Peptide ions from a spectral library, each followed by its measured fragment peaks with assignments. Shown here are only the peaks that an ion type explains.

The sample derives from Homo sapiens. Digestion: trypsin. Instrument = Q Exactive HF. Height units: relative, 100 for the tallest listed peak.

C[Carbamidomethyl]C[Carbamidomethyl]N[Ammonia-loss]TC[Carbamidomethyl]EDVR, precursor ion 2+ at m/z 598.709
133.0428	4	a1
175.1188	38	y1
262.0858	2	internal TC[Carbamidomethyl]
274.1875	100	y2
290.0804	2	internal C[Carbamidomethyl]E
339.6469	2	y5++
389.2140	19	y3
390.0883	2	a3
405.1087	5	internal C[Carbamidomethyl]ED
418.0841	7	b3
438.6796	5	y7++
518.2561	24	y4
519.1324	19	b4
590.2013	2	prec-NH3++
661.2667	5	y5-NH3
678.2869	53	y5
779.3334	25	y6
906.2133	2	b7-NH3
Estimated probability: 90%

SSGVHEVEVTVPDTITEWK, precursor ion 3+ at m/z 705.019
110.0714	11	imm H
129.1022	15	y1-H2O
147.0763	4	a2
147.1127	14	y1
159.0922	8	imm W
173.1279	8	internal VT-CO
185.0924	8	internal PD-CO
201.1237	7	internal VT
213.0867	14	internal PD
215.1386	3	internal TI
229.1182	3	internal EV
312.1555	3	internal VPD
314.1345	11	internal PDT
333.1910	16	y2
413.1899	4	b8++
427.2193	5	internal PDTI
440.2219	3	a5
444.2215	4	y3-H2O
468.2198	6	b5
513.2481	5	b10++
563.2815	13	y4
597.2628	18	b6
657.3059	8	internal PDTITE
676.3624	6	y5
696.3296	19	b7
777.4141	16	y6
825.3715	42	b8
892.4479	17	y7
896.4519	5	a9
924.4420	22	b9
989.4926	100	y8
1007.4769	39	b10-H2O
1025.4825	15	b10
1088.5681	4	y9
1106.5463	6	b11-H2O
Estimated probability: 99%

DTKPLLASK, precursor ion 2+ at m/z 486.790
129.1021	100	y1-H2O
147.1125	10	y1
183.1489	5	internal PL-CO
185.1274	1	internal LA
189.0868	8	a2
211.1435	10	internal PL
217.0814	3	b2
230.1496	8	internal TK
234.1448	11	y2
305.1813	10	y3
314.7056	3	y6++
324.2274	9	internal PLL
327.1637	2	b3-H2O
370.2378	2	y7-NH3++
378.7524	6	y7++
395.2645	9	internal PLLA
418.2659	7	y4
429.2719	4	y8++
452.3235	1	internal KPLL
477.7801	1	prec-H2O++
478.2746	1	prec-NH3++
482.2959	3	internal PLLAS
531.3464	3	y5
555.3069	1	b5
628.4023	60	y6
668.3899	1	b6
739.4362	1	b7
756.5022	6	y7
Estimated probability: 99%